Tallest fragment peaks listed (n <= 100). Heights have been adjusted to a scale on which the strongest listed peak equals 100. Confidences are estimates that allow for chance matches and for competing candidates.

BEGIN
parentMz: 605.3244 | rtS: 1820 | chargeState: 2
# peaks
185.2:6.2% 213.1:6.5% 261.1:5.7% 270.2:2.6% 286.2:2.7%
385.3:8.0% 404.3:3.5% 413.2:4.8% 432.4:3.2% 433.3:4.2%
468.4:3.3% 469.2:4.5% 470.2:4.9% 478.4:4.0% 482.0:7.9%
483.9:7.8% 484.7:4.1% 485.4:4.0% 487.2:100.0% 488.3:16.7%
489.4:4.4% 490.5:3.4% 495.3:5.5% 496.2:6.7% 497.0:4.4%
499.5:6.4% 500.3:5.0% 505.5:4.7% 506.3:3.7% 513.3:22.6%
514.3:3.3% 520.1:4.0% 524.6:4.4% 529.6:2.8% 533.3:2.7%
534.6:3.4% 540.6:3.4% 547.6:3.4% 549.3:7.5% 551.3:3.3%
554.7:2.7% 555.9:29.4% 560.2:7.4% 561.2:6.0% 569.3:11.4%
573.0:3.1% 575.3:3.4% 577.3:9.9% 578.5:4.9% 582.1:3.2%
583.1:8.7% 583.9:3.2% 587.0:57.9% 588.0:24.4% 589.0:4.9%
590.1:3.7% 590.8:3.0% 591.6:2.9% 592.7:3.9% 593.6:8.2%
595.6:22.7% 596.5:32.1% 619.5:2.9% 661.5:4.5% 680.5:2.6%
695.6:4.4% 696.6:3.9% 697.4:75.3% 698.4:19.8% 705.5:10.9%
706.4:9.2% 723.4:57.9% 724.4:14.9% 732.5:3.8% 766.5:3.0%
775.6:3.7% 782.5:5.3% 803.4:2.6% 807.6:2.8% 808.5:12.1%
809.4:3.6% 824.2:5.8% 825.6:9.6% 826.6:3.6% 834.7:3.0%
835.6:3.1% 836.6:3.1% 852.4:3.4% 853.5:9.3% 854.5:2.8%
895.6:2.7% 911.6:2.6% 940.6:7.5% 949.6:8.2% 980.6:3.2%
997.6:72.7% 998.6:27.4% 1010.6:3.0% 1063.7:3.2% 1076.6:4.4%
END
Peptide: VLGDQPLPENK (near certain, 99%)
Chemical formula: C53H88N14O18
Precursor mass error: -4.8 ppm
Explained intensity: 58%
Neutral mass: 1208.634 Da
Identified fragments:
ion	m/z
y4	487.2
y6	697.4
y9	997.6
b7	723.4
parent-H2O++	596.5
y10++	555.9
y9 iso1	998.6
b5	513.3
y6 iso1	698.4
y4 iso1	488.3
b7 iso1	724.4
y7-NH3	808.5
b7-H2O	705.5
y7	825.6
b9	949.6
b4	385.3
y8	940.6
b2	213.1
a2	185.2
b5-H2O	495.3
y4-NH3	470.2
y4-H2O	469.2
y7-NH3 iso1	809.4
y7 iso1	826.6
b5 iso1	514.3
y9-NH3	980.6
b3	270.2

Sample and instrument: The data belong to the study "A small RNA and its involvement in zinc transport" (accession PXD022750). The sample was prepared from Haloferax volcanii. Experimental condition: strain: H66; genotype: wild type; material: cells; extract: cytosolic fraction; medium: Hv-Ca medium with uracil; time: exponential phase (OD650 0.6-0.74). For digestion, trypsin was used. Instrument: LTQ Orbitrap Velos; fragmentation: CID. Low-resolution MS/MS; allow 0.5 m/z on fragment masses.